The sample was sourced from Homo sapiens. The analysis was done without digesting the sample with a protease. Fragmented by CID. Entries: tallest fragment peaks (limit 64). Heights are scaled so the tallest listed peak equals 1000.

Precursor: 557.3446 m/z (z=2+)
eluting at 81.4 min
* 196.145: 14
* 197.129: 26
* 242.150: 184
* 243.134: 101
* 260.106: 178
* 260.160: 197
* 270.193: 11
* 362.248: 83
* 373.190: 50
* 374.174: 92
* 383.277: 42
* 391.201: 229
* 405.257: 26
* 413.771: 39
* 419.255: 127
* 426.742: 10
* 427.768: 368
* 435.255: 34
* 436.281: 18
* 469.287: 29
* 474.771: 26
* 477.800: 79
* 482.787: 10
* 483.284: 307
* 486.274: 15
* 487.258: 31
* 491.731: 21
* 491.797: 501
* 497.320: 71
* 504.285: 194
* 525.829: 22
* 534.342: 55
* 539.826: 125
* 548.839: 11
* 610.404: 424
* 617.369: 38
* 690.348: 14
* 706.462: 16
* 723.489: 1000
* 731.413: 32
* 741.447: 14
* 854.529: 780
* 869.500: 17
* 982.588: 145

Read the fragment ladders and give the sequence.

With m/z 557.3446 and charge 2+, the precursor has a neutral mass of 1112.675 Da.

Here is the y series, read from the C-terminus and starting from water plus a proton (19.018):
y2 260.160: +241.142 = possibly L/I + Q (order not shown)
y3 391.201: +131.041 = M
y4 504.285: +113.084 = L/I
y5 617.369: +113.084 = L/I
y6 731.413: +114.044 = N
Last y ion to whole peptide (MH+): 382.27 = a gap, left open

Reading the b ions from the N-terminus, with a proton (1.007) as the start:
b2 270.193: +269.186 = possibly L/I + R (order not shown)
b3 383.277: +113.084 = L/I
b4 497.320: +114.043 = N
b5 610.404: +113.084 = L/I
b6 723.489: +113.085 = L/I
b7 854.529: +131.040 = M
b8 982.588: +128.059 = Q
Gap between the last b ion and the whole peptide (MH+, less water): 113.08 = L/I

Sequence with mass gaps: [269.186]LNLLMQL. Each L may be isoleucine.

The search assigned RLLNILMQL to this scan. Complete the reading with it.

Gap 269.186 -> RL (269.185)
The peptide's calculated mass is 1112.674 Da.

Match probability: 0.99
Fragment ions:
260.160,y2 +QL
391.201,y3 +M
504.285,y4 +L
617.369,y5 +I
731.413,y6 +N
270.193,b2 +RL
383.277,b3 +L
497.320,b4 +N
610.404,b5 +I
723.489,b6 +L
362.248,b6 2+
854.529,b7 +M
427.768,b7 2+
982.588,b8 +Q
491.797,b8 2+
242.150,y2-H2O
243.134,y2-NH3
373.190,y3-H2O
374.174,y3-NH3
486.274,y4-H2O
487.258,y4-NH3
706.462,b6-NH3
419.255,b7-NH3 2+
482.787,b8-H2O 2+
483.284,b8-NH3 2+
260.106,internal MQ